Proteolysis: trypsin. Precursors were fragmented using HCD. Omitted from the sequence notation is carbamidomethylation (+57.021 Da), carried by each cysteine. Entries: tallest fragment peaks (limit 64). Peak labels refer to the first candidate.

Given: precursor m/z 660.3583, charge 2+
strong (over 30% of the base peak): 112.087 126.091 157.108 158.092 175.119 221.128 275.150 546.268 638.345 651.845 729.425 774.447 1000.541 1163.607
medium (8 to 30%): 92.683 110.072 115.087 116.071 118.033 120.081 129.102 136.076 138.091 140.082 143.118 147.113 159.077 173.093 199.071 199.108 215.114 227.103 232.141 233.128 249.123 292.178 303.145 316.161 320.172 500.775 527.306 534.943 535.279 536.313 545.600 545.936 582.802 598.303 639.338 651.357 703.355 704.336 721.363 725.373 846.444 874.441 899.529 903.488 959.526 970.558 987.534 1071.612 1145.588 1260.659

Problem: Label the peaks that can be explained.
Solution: 175.119 [y1]; 232.141 [y2]; 774.447 [y7]; 903.488 [y8]; 1000.541 [y9]; 500.775 [y9²⁺]; 1163.607 [y10]; 320.172 [b2]; 546.268 [b4]; 704.336 [b6]; 874.441 [b7]; 987.534 [b8]; 1145.588 [b10]; 157.108 [y1-H2O]; 158.092 [y1-NH3]; 215.114 [y2-NH3]; 316.161 [y3-NH3]; 303.145 [b2-NH3]; 292.178 [a2]; 846.444 [a7]; 959.526 [a8]; 651.357 [p-H2O²⁺]; 651.845 [p-NH3²⁺]; 159.077 [int GT]; 199.108 [int PE-CO]; 227.103 [int PE]; 112.087 [imm(R-NH3)]; 126.091 [imm(K(ac)-NH3)]; 136.076 [imm(Y)]; 143.118 [imm(K(ac))]

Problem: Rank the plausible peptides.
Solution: RYPEGTK[Acetyl]LTGR
Posterior probability: 90%

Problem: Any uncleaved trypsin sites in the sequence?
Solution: 1 in total, after R1.